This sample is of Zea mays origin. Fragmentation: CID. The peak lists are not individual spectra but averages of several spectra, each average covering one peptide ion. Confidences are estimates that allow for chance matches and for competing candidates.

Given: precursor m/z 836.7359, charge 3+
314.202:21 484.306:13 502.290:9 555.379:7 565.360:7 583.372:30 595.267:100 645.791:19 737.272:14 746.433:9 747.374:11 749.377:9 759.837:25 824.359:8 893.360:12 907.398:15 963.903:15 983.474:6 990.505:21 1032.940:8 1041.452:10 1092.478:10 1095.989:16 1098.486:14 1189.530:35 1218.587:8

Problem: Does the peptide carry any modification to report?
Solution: The answer is yes: carbamidomethylation on C16.

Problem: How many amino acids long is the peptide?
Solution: 22 residues in total.

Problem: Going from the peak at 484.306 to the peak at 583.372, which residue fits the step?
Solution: The interval measures 99.066 and matches valine (V), residue mass 99.068.

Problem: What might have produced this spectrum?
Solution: SLIIGVYDEPMTPGQC(cam)NMVVER
Assignment confidence: confident, 99%

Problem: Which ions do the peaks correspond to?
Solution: 502.290 = y4 | 747.374 = y6 | 907.398 = y7 | 1092.478 = y9 | 1189.530 = y10 | 595.267 = y10^2 | 645.791 = y11^2 | 759.837 = y13^2 | 824.359 = y14^2 | 1041.452 = y18^2 | 314.202 = b3 | 484.306 = b5 | 583.372 = b6 | 746.433 = b7 | 990.505 = b9 | 1218.587 = b11 | 1032.940 = y18-NH3^2 | 565.360 = b6-H2O | 555.379 = a6

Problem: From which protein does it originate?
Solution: Profilin-4 (PRO4, O22655), residues 100 to 121.

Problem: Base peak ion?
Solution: m/z 595.267 = y10^2; the last 10 residues (PGQCNMVVER), charge 2+.